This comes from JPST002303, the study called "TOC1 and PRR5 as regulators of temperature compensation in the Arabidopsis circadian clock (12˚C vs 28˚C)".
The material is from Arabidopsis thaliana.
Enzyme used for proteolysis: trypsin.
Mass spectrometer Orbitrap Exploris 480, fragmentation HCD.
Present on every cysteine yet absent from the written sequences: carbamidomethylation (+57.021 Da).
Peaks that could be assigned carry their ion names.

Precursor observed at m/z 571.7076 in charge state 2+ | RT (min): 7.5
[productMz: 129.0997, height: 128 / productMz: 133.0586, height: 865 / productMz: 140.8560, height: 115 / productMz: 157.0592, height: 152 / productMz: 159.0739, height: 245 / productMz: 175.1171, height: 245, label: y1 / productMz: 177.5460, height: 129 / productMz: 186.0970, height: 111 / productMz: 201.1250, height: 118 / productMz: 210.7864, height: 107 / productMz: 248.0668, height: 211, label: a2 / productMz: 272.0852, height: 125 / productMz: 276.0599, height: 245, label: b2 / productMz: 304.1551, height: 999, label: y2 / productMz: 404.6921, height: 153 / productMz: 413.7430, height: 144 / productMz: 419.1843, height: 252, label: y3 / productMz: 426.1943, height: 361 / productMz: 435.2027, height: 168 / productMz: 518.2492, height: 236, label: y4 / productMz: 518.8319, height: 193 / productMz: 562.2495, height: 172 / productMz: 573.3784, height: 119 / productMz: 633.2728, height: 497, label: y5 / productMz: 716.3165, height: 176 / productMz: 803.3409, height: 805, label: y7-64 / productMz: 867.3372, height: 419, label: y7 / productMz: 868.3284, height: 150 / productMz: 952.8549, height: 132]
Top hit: DCSM[Oxidation]DVDER
Assignment confidence: 99%
PTMs: oxidation on M4
Chemical formula: C41H67N13O21S2
Calculated monoisotopic mass: 1141.4016 Da
Intensity explained: 50%
Bond coverage: 6 of 8
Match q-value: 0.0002
Measured neutral mass: 1141.401 Da